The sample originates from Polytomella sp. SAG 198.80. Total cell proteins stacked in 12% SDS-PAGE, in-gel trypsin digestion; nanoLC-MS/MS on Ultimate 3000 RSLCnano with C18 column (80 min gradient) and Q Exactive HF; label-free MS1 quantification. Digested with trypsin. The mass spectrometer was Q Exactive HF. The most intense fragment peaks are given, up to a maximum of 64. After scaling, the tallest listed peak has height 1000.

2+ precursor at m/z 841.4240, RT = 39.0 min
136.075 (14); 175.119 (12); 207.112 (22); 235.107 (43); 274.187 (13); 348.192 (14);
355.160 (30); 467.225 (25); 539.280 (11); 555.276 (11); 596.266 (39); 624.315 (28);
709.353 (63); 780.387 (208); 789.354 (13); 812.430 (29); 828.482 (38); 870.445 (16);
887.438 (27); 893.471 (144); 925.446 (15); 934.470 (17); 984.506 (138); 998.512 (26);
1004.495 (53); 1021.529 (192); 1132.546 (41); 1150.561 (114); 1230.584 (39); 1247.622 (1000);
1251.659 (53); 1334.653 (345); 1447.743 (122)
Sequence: YALSPEQIAIEYER, probability 99%
Modifications: none
Formula: C76H116N18O25
Matched intensity: 84%
Bonds covered: 11 of 13
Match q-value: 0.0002
Neutral mass: 1680.833 Da
Order taken from the database: Y1-A2, Y12-E13
Annotation: immonium Y (136.075); y1 (175.119); a2 (207.112); b2 (235.107); b3 (348.192); PEQ internal (355.160); y3 (467.225); PEQIA internal (539.280); y4 (596.266); y10^2 (624.315); y5 (709.353); y6 (780.387); y7 (893.471); y8-17 (1004.495); y8 (1021.529); y9 (1150.561); y10 (1247.622); y11 (1334.653); y12 (1447.743)